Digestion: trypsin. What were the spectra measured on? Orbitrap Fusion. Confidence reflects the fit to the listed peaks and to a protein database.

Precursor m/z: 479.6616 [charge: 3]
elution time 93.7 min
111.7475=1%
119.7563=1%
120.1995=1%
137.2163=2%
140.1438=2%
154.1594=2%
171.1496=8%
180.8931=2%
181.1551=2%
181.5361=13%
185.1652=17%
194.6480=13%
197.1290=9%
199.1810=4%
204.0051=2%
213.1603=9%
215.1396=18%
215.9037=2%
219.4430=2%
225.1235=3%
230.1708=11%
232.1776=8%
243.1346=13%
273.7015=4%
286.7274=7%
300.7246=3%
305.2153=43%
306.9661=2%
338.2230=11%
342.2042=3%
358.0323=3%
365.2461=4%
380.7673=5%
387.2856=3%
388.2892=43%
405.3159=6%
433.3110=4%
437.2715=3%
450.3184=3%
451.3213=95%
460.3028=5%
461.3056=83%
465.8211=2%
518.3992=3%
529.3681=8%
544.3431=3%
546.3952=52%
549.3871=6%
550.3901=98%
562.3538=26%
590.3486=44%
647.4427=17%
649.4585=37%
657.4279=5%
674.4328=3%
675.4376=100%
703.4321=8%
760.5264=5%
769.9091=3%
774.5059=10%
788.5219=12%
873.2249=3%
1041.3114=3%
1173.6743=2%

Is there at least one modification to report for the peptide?
Yes - a TMTpro tag on K2 and a TMTpro tag on K7.

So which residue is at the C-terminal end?
Lysine, K.

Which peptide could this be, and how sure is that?
IK[TMTpro]ELVVK[TMTpro] 0.95

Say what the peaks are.
675.4376 = b3, 550.3901 = y2, 451.3213 = y1, 546.3952 = b2, 305.2153 = cleaved tag, 649.4585 = y3, 562.3538 = internal K[TMTpro]E, 215.1396 = internal EL-CO, 647.4427 = a3, 185.1652 = internal LV-CO, 243.1346 = internal EL, 788.5219 = b4, 338.2230 = b3++, 774.5059 = internal K[TMTpro]ELV, 213.1603 = internal LV, 529.3681 = b2-NH3, 760.5264 = a4, 657.4279 = b3-H2O, 433.3110 = y1-H2O, 273.7015 = b2++, 544.3431 = internal K[TMTpro]E-H2O, 342.2042 = internal ELV, 518.3992 = a2, 225.1235 = internal EL-H2O

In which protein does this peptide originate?
ATP-dependent 6-phosphofructokinase, platelet type (Pfkp, Q9WUA3), residues 287 to 293.

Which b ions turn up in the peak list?
b2, b3 and b4.